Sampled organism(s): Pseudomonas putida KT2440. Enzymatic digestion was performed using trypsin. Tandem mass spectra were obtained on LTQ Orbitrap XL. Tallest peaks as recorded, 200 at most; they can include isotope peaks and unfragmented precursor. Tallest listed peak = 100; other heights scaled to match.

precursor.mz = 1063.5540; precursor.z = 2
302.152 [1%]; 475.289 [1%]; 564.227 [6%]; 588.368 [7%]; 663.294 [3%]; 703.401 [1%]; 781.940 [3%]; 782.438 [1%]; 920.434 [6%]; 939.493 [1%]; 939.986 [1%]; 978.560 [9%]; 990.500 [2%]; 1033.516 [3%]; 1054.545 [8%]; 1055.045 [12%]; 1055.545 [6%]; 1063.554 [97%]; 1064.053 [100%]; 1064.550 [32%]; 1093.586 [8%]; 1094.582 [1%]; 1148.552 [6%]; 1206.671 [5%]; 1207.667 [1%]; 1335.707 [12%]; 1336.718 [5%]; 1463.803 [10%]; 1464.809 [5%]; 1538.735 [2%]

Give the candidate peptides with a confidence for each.
FTAEDVKEIDFKDLNTLK (near certain, 99%)

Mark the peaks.
m/z 475.289: y4+
m/z 588.368: y5+ +L
m/z 703.401: y6+ +D
m/z 978.560: y8+ +FK
m/z 1093.586: y9+ +D
m/z 1206.671: y10+ +I
m/z 1335.707: y11+ +E
m/z 1463.803: y12+ +K
m/z 781.940: y13++ +V
m/z 939.493: y16++ +AED
m/z 564.227: b5+
m/z 663.294: b6+ +V
m/z 920.434: b8+ +KE
m/z 1033.516: b9+ +I
m/z 1148.552: b10+ +D
m/z 1538.735: b13+ +FKD
m/z 990.500: b17++
m/z 302.152: b3-H2O+
m/z 1054.545: precursor-H2O++
m/z 1055.045: precursor-NH3++
m/z 1063.554: precursor++
m/z 782.438: y13++ M+1
m/z 939.986: y16++ M+1
m/z 1055.545: precursor-NH3++ M+1
m/z 1064.053: precursor++ M+1
m/z 1064.550: precursor++ M+2
m/z 1094.582: y9+ M+1
m/z 1207.667: y10+ M+1
m/z 1336.718: y11+ M+1
m/z 1464.809: y12+ M+1

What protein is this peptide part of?
Small ribosomal subunit protein bS18 (rpsR, Q88DE9), residues 13 to 30.

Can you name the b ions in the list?
b5, b6, b8, b9, b10, b13 and b17.

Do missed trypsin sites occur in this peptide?
Uncut after K7 and K12; total 2.